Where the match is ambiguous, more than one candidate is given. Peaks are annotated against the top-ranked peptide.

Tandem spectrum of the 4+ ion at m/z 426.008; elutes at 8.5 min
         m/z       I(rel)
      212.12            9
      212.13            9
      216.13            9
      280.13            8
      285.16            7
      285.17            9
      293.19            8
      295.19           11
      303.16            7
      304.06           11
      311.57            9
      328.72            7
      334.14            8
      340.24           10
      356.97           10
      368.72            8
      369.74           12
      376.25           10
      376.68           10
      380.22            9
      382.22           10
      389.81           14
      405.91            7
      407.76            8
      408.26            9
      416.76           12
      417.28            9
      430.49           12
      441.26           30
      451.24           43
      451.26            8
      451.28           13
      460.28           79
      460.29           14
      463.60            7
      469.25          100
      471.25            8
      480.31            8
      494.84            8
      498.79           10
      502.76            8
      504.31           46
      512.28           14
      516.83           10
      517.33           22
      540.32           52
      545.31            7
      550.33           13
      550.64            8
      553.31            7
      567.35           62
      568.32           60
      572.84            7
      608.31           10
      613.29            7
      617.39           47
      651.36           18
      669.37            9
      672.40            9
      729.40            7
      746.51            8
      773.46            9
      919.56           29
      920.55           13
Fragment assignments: 469.25 b_4, 460.28 y_8(2+), 567.35 y_10(2+), 568.32 b_5, 540.32 a_5, 617.39 y_5, 504.31 y_4, 451.24 b_4-H2O, 919.56 y_8, 651.36 b_6-H2O, 451.28 y_8-H2O(2+), 416.76 y_7(2+), 382.22 b_3, 376.25 y_3, 516.83 y_9(2+), 216.13 int. SK, 408.26 y_7-NH3(2+), 669.37 b_6, 285.17 b_2, 407.76 y_7-H2O(2+)
Peptide matches:
* RQPSVTISSKIQKTK, probability 99%
Modifications: none | Monoisotopic mass: 1699.9945 Da | Backbone bonds with an ion: 10 of 14 | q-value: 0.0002 | Species: Mus musculus | Order taken from the database: R1-Q2, S9-K10, K13-K15

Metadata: The origin of the sample is Mus musculus. The sample: material: cerebellum; extract: endogenous peptide extract. No enzymatic digestion preceded the measurement of these peptides. The instrument used was timsTOF HT.